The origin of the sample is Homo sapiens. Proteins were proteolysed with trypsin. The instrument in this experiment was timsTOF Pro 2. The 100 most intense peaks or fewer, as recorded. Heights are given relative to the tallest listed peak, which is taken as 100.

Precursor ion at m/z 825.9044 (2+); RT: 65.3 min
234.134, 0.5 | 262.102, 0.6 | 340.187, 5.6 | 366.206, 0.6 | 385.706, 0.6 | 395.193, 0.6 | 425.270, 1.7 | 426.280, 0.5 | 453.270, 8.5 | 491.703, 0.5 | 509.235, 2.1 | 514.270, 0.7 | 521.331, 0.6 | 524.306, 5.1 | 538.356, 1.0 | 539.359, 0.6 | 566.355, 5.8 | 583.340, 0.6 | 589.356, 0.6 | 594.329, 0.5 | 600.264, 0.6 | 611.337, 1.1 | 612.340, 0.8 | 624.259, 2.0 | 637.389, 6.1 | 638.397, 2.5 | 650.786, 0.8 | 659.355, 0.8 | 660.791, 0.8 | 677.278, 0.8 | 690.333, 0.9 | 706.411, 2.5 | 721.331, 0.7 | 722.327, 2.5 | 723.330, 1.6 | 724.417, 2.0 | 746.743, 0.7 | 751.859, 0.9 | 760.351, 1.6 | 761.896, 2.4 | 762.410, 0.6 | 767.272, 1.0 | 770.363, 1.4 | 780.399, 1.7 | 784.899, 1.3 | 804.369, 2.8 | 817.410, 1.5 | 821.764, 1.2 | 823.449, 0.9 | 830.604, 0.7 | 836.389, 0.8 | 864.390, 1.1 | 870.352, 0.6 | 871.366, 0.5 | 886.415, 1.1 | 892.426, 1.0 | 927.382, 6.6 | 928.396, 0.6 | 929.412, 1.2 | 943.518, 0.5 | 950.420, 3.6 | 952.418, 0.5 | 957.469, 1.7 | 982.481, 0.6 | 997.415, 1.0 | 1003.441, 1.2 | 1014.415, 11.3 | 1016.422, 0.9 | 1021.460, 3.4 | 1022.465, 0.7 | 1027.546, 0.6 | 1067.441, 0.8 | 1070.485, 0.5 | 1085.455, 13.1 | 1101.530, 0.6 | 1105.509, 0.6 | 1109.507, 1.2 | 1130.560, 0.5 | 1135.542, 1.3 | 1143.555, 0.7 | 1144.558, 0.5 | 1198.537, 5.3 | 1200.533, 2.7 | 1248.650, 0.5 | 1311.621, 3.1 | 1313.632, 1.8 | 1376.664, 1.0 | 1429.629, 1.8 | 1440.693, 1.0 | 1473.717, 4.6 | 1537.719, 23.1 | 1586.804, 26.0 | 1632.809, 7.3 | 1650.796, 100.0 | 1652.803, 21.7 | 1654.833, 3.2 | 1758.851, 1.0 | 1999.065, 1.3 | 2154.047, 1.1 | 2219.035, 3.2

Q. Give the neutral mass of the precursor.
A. Computed: 1649.794 Da. Method: (m/z − 1.00728) × 2.

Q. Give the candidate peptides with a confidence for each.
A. {"IPELLASGM(+15.99)VDNM(+15.99)TK": "99%"}

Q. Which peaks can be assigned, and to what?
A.
340.187	b_3
395.193	y_3
453.270	b_4
509.235	y_4
524.306	internal PELLA
538.356	a_5
539.359	a_5 M+1
566.355	b_5
611.337	internal PELLAS
612.340	internal PELLAS M+1
624.259	y_5
637.389	b_6
638.397	b_6 M+1
706.411	b_7-18
724.417	b_7
760.351	y_14-18^2
870.352	y_7
927.382	y_8
950.420	y_9-64
1014.415	y_9
1021.460	y_10-64
1022.465	y_10-64 M+1
1027.546	b_10
1067.441	y_10-18
1085.455	y_10
1198.537	y_11
1311.621	y_12
1376.664	y_13-64
1440.693	b_14-64
1473.717	y_14-64
1537.719	y_14
1650.796	p

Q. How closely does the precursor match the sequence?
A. Calculation gives m/z 825.9075, hence an error of -3.8 ppm.

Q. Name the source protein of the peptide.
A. Leukocyte elastase inhibitor (SERPINB1, P30740), residues 144 to 158.

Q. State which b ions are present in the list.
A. b3, b4, b5, b6, b7 and b10.

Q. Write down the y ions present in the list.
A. y3, y4, y5, y7, y8, y9, y10, y11, y12 and y14.